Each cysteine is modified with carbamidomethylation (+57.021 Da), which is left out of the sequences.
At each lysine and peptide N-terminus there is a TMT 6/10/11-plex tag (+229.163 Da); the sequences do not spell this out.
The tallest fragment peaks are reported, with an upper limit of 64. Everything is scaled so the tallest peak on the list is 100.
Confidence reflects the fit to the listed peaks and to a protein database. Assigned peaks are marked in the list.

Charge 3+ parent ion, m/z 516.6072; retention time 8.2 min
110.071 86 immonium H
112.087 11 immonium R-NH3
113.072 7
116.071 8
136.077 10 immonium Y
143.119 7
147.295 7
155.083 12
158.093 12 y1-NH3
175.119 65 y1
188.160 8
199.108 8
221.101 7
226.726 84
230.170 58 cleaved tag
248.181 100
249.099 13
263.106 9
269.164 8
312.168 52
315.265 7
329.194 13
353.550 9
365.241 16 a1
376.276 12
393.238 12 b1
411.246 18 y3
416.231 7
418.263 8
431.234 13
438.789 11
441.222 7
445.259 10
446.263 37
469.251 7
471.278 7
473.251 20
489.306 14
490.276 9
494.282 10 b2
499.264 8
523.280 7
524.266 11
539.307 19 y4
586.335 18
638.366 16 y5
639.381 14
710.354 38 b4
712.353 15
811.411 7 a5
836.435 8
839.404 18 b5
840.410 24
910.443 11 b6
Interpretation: YTTDEAVQHVR
Confidence: probable
Modified residues: only the fixed ones
Theoretical neutral mass: 1546.7943 Da
Intensity explained: 39%
Cleavages seen: 8 of 10
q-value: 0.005
Protein match: L-galactono-1,4-lactone dehydrogenase, mitochondrial (GLDH, Q9SU56)
Protein positions: 350-360
Taxon: Arabidopsis thaliana
Precursor neutral mass: 1546.800 Da

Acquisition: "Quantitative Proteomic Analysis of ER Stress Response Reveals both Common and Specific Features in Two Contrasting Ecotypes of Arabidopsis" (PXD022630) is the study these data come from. The sample was taken from Arabidopsis thaliana. Sample conditions: material: whole seedlings. The sample was digested using trypsin. Peptides were fragmented with HCD and the spectra were recorded on Q Exactive.